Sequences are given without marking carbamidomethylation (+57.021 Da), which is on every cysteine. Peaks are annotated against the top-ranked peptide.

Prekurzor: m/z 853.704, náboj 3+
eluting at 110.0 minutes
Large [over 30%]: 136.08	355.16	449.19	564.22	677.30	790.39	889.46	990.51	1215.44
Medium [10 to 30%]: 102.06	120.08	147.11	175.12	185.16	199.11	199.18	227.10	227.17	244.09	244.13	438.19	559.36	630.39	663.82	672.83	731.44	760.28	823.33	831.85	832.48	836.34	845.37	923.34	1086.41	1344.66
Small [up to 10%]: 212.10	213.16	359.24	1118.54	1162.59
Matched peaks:
- y1 +R, 175.12
- y3 +NC, 449.19
- y4 +D, 564.22
- y5 +I, 677.30
- y6 +L, 790.39
- y7 +V, 889.46
- y8 +T, 990.51
- y11 +PEQ, 1344.66
- y11^2+, 672.83
- b7, 760.28
- b8 +Y, 923.34
- b9 +Y, 1086.41
- b10 +E, 1215.44
- int VL-CO, 185.16
- int EP-CO, 199.11
- int LI-CO, 199.18
- int VL, 213.16
- int EP, 227.10
- int LI, 227.17
- int PEQ, 355.16
- E immonium, 102.06
- Y immonium, 136.08
ID: GCYHNGAYYEPEQTVLIDNCR
Conf.: secure
Also possible: nothing close
Bond coverage: 11 of 20
Protein's organism: Homo sapiens
Neutral mass: 2558.090 Da

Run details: The biological material was derived from Homo sapiens. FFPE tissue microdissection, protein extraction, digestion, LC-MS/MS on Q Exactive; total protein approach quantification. Conditions of this sample: material: colorectal tissue, microdissected cells (FFPE); clinical group: adenoma. Fragmented using HCD.